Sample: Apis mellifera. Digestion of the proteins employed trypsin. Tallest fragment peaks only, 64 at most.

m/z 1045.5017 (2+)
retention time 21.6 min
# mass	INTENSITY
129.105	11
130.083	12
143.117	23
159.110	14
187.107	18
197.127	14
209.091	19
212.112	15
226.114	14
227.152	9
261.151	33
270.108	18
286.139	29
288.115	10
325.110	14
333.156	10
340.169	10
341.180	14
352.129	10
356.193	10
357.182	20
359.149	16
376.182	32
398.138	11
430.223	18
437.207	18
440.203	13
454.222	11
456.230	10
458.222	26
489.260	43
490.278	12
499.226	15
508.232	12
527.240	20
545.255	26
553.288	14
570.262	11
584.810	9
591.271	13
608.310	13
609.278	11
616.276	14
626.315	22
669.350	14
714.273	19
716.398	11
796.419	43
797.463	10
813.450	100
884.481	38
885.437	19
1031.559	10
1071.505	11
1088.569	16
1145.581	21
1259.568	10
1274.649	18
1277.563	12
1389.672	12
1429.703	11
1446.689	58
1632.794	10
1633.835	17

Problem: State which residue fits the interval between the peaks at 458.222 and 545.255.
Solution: The match is serine (S): gap 87.033, residue mass 87.032.

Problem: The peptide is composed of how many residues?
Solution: It has 21 residues.

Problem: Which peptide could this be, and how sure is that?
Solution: GLDATSVGDEGGFAPNILDNK
Confidence: secure

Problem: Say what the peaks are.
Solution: 261.15 y2 | 376.18 y3 | 489.26 y4 | 716.40 y6 | 813.45 y7 | 884.48 y8 | 1031.56 y9 | 1088.57 y10 | 1145.58 y11 | 1274.65 y12 | 1389.67 y13 | 1446.69 y14 | 1632.79 y16 | 286.14 b3 | 357.18 b4 | 458.22 b5 | 545.26 b6 | 1277.56 b14 | 129.11 y1-H2O | 130.08 y1-NH3 | 359.15 y3-NH3 | 796.42 y7-NH3 | 1429.70 y14-NH3 | 440.20 b5-H2O | 527.24 b6-H2O | 626.32 b7-H2O | 1259.57 b14-H2O | 143.12 a2 | 430.22 a5 | 159.11 internal SV-CO | 187.11 internal SV | 270.11 internal DAT-H2O | 288.12 internal DAT | 333.16 internal GGFA

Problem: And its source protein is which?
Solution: Enolase (LOC552678, A0A7M7SRI2), residues 202 to 222.

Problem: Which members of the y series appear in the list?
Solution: y2, y3, y4, y6, y7, y8, y9, y10, y11, y12, y13, y14 and y16.

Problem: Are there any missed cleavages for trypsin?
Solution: No site was missed.

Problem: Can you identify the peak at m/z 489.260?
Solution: You are looking at y4 at m/z 489.260, which corresponds to the last 4 residues (LDNK), charge 1+.